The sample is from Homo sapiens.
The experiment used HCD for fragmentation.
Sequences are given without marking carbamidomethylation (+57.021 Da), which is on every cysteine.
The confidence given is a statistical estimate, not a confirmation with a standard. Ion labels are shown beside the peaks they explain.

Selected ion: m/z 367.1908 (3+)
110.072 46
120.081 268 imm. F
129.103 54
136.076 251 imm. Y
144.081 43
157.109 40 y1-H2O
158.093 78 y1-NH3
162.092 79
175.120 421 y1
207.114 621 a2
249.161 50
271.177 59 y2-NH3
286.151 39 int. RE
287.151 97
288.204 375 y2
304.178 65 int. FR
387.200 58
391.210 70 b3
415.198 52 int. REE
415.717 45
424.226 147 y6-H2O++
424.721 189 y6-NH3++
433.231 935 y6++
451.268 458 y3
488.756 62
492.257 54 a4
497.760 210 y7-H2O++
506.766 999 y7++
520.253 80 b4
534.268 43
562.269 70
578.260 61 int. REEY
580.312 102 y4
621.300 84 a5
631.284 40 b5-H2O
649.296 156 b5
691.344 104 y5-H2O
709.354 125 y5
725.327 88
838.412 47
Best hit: SFREEYIR
Confidence: confident
Modifications: none
Formula: C49H74N14O15
Calculated mass: 1098.5458 Da
Share of listed intensity explained: 89%
Cleavages seen: 7 of 7
Source protein: Plasminogen activator inhibitor 2 (SERPINB2, P05120)
Position in protein: 136-143
Residues whose order the peaks leave open: none